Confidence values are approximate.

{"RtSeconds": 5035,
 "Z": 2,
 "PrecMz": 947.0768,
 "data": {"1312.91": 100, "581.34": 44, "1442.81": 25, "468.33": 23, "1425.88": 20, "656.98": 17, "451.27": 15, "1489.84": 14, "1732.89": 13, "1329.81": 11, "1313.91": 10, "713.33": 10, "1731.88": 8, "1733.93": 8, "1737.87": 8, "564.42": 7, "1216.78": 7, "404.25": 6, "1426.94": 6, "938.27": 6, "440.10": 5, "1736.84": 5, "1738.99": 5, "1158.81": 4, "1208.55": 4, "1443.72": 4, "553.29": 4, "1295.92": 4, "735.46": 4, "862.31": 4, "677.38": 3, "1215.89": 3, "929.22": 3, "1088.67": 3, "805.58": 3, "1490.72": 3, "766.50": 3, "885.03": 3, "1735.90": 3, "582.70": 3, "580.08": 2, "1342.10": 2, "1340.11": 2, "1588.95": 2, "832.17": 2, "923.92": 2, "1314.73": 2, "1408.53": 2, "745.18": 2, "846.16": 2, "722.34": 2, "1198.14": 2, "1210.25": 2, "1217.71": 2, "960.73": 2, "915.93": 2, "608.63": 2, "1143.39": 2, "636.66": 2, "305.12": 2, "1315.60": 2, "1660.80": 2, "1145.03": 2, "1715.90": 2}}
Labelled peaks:
451.27: y1 +K[TMTpro]
564.42: y2 +I
677.38: y3 +I
805.58: y4 +Q
1158.81: y7 +PQQ
580.08: y7^2
1215.89: y8 +G
1312.91: y9 +P
656.98: y9^2
1425.88: y10 +L
713.33: y10^2
468.33: b1 +[TMTpro]-Y
581.34: b2 +L
735.46: b4 +PG
960.73: b6 +PQ
1088.67: b7 +Q
1216.78: b8 +Q
1329.81: b9 +I
1442.81: b10 +I
1295.92: y9-NH3
553.29: a2
938.27: p-H2O^2
1217.71: b8 iso1
1313.91: y9 iso1
1426.94: y10 iso1
1443.72: b10 iso1
Peptide call: [TMTpro]-YLPGPQQQIIK[TMTpro], probability 0.99
Chemical formula: C76[13C]14H147N17[15N]4O22; Calculated mass: 1892.1381 Da; Error: +0.5 ppm; Observed mass: 1892.139 Da; Residues whose order the peaks leave open: P5-Q6

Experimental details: The specimen is from Mus musculus. A TMTpro 16-plex reference sample built from liver proteomes of eight genetically divergent mouse strains serves as a standard to measure reporter-ion interference, using peptides carrying strain-specific missense variants. The same mixed standard was injected in triplicate with three acquisition methods (high-resolution MS2, SPS-MS3, real-time-search MS3), each with and without FAIMS ion mobility. The sample: material: liver; mixed channels: liver from 8 mouse strains (129S1/SvImJ, A/J, C57BL/6J, CAST/EiJ, NOD/ShiLtJ, NZO/HlLtJ, PWK/PhJ, WSB/EiJ). The digestion used trypsin. The mass spectrometer used was Orbitrap Eclipse, with CID as the fragmentation method. Fragments were measured at unit resolution, so match them within 0.5 m/z.